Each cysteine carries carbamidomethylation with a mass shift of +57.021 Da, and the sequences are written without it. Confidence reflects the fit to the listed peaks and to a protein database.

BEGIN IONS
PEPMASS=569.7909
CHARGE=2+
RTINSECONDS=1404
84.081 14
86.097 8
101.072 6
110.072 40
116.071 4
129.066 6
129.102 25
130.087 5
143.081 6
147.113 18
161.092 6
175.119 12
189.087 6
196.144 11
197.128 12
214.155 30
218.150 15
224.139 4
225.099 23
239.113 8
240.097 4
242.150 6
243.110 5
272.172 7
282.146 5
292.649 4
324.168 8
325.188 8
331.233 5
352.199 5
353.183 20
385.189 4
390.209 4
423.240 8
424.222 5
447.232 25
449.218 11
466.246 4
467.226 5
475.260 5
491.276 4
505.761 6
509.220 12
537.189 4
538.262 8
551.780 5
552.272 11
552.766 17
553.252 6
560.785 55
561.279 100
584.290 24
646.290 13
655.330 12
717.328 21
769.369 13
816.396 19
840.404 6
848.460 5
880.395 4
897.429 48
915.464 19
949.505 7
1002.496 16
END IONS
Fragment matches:
* 561.279 = parent-NH3++
* 560.785 = parent-H2O++
* 897.429 = y10
* 110.072 = immonium H
* 214.155 = a2
* 447.232 = y5
* 584.290 = y6
* 353.183 = b4-NH3
* 769.369 = y8
* 175.119 = y1
* 655.330 = y7
* 449.218 = y10++
* 538.262 = b6-NH3
* 86.097 = immonium L/I
* 101.072 = a1
* 505.761 = y11++
* 129.066 = int(GA)
* 242.150 = b2
* 840.404 = y9
* 352.199 = b4-H2O
* 282.146 = b3-NH3
* 467.226 = b5-NH3
* 243.110 = int(GAN)
* 292.649 = y6++
* 385.189 = y8++
* 466.246 = b5-H2O
* 224.139 = b2-H2O
* 390.209 = y4
* 880.395 = y10-NH3
Candidates, best first:
- QIGANAHGAGSR (prob. 0.99)
Calculated mass: 1137.5639 Da
Matched intensity: 57%
Bond coverage: 9 of 11
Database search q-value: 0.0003
Protein's organism: Homo sapiens

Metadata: Origin (species): Homo sapiens. Proteolysis was carried out with trypsin. Acquired on Q Exactive HF with HCD.